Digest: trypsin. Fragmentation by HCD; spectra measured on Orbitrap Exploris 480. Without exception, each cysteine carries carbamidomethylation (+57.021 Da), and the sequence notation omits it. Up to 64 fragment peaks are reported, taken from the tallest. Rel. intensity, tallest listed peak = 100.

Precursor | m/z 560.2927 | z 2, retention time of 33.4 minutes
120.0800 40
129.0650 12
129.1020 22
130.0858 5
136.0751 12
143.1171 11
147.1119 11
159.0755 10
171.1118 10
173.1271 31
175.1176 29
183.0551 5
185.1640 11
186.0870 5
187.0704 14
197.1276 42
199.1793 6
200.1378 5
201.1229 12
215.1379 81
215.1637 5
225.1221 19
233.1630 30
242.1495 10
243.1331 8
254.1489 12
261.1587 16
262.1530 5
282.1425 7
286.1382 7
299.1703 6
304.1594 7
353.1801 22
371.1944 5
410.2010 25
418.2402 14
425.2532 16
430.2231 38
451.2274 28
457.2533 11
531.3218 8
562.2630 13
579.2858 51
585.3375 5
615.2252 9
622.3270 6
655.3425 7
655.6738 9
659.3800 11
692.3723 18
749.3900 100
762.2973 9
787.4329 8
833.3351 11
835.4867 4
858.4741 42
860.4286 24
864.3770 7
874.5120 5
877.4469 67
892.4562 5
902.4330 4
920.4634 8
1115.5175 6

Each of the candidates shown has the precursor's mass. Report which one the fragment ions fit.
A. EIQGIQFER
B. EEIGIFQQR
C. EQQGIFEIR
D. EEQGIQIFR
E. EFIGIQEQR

EIQGIQFER, option A.

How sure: 99%
Matched peaks: 175.1176 (y1+ +R); 304.1594 (y2+ +E); 451.2274 (y3+ +F); 579.2858 (y4+ +Q); 692.3723 (y5+ +I); 749.3900 (y6+ +G); 877.4469 (y7+ +Q); 243.1331 (b2+ +EI); 371.1944 (b3+ +Q); 562.2630 (y4-NH3+); 860.4286 (y7-NH3+); 430.2231 (y7-H2O++); 225.1221 (b2-H2O+); 353.1801 (b3-H2O+); 410.2010 (b4-H2O+); 215.1379 (a2+); 143.1171 (internal GI-CO); 171.1118 (internal GI); 186.0870 (internal QG); 242.1495 (internal IQ); 299.1703 (internal IQG); 120.0800 (imm(F))